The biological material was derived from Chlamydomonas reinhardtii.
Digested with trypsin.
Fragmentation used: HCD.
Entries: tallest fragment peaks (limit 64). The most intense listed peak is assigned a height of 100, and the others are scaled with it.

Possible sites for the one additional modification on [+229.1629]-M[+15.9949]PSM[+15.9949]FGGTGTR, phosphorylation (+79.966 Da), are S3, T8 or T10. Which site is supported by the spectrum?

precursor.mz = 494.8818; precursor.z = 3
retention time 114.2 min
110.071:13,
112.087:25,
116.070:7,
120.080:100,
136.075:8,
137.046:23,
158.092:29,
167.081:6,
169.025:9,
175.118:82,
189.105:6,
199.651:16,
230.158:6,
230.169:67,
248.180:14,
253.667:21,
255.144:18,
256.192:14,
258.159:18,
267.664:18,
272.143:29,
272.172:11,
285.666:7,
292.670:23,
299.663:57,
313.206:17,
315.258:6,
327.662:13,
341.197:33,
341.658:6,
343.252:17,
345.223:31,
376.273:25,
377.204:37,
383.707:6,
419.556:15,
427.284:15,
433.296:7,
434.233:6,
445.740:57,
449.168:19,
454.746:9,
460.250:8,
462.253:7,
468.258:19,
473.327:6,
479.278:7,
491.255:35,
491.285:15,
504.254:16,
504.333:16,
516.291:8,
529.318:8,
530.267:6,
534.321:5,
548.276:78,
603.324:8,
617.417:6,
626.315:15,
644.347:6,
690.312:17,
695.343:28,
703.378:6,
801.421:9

The residue carrying it is S3: [+229.1629]-M[+15.9949]PS[+79.9663]M[+15.9949]FGGTGTR. What is seen for y5 at 491.255, y6 at 548.276 and y7 at 695.343 fits S3 and does not fit T8. Localization to S3 is in line with y5 at 491.255, y6 at 548.276 and y7 at 695.343; localization to T10 is not.

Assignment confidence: 0.99
Peak assignments:
* 120.080 = imm(F)
* 175.118 = y1
* 548.276 = y6
* 230.169 = intact tag
* 377.204 = b1
* 491.255 = y5
* 158.092 = y1-NH3
* 695.343 = y7
* 112.087 = imm(R-NH3)
* 690.312 = b4-H3PO4
* 434.233 = y4
* 530.267 = y6-H2O